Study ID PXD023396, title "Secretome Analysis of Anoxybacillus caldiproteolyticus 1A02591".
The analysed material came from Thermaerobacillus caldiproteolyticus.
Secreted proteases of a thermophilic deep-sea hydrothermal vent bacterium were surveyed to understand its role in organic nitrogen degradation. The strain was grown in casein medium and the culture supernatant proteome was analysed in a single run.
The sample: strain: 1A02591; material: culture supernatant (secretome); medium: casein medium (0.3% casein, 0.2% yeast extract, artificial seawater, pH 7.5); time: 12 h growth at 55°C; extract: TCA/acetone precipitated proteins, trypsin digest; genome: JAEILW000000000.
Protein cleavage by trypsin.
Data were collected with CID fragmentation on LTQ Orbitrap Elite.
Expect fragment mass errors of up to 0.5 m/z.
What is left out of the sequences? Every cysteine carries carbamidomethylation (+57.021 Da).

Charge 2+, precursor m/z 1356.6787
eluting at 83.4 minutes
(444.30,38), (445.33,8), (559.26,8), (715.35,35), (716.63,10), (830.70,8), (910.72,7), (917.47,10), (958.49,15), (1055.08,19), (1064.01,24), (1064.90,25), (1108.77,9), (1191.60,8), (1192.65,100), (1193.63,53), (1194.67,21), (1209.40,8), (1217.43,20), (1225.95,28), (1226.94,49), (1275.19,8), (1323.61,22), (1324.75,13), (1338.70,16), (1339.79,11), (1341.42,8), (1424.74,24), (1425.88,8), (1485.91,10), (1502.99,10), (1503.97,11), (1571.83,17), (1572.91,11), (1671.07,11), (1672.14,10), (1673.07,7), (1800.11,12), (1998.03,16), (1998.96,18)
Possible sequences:
1) FNPNIPTEEVFTMPHKDGVN[+0.9840]GIVR | 0.95
Modifications: deamidation on N20
Elemental formula: C121H186N32O37S
Precursor error: +1.9 ppm
Share of listed intensity explained: 66%
Bond coverage: 13 of 23
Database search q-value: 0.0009
Protein: Aminopeptidase (HNR31_001884, A0A7W0C037)
Position in protein: 242-265
Taxon: Thermaerobacillus caldiproteolyticus
Precursor neutral mass: 2711.343 Da
What each peak is: y4 444.30 | y5 559.26 | y7 715.35 | y8 830.70 | y9 958.49 | y11 1192.65 | y12 1323.61 | y13 1424.74 | y14 1571.83 | y15 1671.07 | y16 1800.11 | y19^2 1064.01 | y22^2 1225.95 | b17 1998.03 | y19-18^2 1055.08 | y11 M+1 1193.63 | y12 M+1 1324.75 | y13 M+1 1425.88 | y14 M+1 1572.91 | y15 M+1 1672.14 | b17 M+1 1998.96